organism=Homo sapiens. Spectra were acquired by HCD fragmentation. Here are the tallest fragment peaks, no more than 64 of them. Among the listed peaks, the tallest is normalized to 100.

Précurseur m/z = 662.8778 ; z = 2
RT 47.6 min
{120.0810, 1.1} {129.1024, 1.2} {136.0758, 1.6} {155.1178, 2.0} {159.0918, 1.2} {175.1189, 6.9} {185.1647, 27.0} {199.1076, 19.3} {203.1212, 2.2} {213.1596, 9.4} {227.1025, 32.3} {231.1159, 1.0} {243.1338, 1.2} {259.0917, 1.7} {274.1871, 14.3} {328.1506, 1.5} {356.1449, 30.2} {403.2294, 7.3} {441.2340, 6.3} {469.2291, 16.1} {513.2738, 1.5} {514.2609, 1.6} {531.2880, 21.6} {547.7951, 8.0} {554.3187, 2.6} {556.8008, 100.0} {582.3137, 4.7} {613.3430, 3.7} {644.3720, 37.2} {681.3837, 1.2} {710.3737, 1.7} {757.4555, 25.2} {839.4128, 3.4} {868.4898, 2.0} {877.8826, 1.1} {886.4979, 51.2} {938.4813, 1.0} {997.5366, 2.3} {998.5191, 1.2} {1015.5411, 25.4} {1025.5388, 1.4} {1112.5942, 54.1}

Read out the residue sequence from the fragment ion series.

Since the precursor at m/z 662.8778 has charge 2+, its neutral mass is 1323.741 Da.

y ladder (C-terminus first), start = water + proton (19.018):
y1 175.1189: +156.1011 = R
y2 274.1871: +99.0682 = V
y3 403.2294: +129.0423 = E
y4 531.2880: +128.0586 = Q
y5 644.3720: +113.0840 = L/I
y6 757.4555: +113.0835 = L/I
y7 886.4979: +129.0424 = E
y8 1015.5411: +129.0432 = E
y9 1112.5942: +97.0531 = P
Gap from the last y ion to MH+: 212.15 = perhaps L/I + V (order unknown)

b series, read from the N-terminus, beginning at a proton (1.007):
b2 213.1596: +212.1523 = perhaps L/I + V (order unknown)
b 681.3837: +468.2241 = an open gap

So far the sequence reads [gap 212.1523]PEELLQEVR, with masses in place of the unread parts. I and L are not distinguished.

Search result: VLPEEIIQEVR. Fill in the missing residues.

VL accounts for the 212.1523 gap (calc. 212.152).
Total: 1323.740 Da calculated, 1323.741 Da from the precursor.

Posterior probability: 0.99
What each peak is: 175.1189 [y1]; 274.1871 [y2]; 403.2294 [y3]; 531.2880 [y4]; 644.3720 [y5]; 757.4555 [y6]; 886.4979 [y7]; 1015.5411 [y8]; 1112.5942 [y9]; 556.8008 [y9 2+]; 613.3430 [y10 2+]; 213.1596 [b2]; 681.3837 [b6]; 513.2738 [y4-H2O]; 514.2609 [y4-NH3]; 868.4898 [y7-H2O]; 997.5366 [y8-H2O]; 998.5191 [y8-NH3]; 547.7951 [y9-H2O 2+]; 185.1647 [a2]; 199.1076 [int PE-CO]; 227.1025 [int PE]; 243.1338 [int EI]; 259.0917 [int EE]; 356.1449 [int PEE]; 469.2291 [int LPEE]; 582.3137 [int PEEII]; 710.3737 [int PEEIIQ]